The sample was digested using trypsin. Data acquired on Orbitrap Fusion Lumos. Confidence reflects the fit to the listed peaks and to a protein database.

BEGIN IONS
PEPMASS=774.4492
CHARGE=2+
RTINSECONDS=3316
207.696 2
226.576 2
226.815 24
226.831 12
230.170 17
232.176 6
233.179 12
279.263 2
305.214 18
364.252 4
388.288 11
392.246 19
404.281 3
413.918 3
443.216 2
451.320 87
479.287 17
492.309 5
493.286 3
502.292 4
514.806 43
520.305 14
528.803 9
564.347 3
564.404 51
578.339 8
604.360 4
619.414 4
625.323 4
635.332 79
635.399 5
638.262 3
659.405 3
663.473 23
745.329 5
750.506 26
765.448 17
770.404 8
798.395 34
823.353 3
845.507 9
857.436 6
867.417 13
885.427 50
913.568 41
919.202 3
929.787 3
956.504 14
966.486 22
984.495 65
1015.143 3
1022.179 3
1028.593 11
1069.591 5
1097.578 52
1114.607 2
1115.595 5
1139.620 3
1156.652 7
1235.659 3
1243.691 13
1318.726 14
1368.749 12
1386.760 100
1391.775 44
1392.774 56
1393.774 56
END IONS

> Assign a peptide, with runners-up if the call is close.
#1 [TMTpro]-SQDYSVIK[TMTpro]	secure, 99%

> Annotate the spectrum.
451.32 = y1+, 635.33 = b3+, 984.50 = b6+, 1097.58 = b7+, 564.40 = y2+, 885.43 = b5+, 514.81 = y6++, 913.57 = y5+, 798.40 = b4+, 750.51 = y4+, 663.47 = y3+, 966.49 = b6-H2O+, 392.25 = b1+, 305.21 = cleaved tag, 765.45 = p-H2O++, 520.31 = b2+, 956.50 = a6+, 867.42 = b5-H2O+, 1028.59 = y6+, 770.40 = a4+, 1156.65 = y7+, 857.44 = a5+, 492.31 = a2+, 1069.59 = a7+, 364.25 = a1+, 502.29 = b2-H2O+, 1139.62 = y7-NH3+

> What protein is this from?
Chorismate synthase (aroC, Q6MHP7), residues 95 to 102.

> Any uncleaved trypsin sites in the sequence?
Missed sites: 0.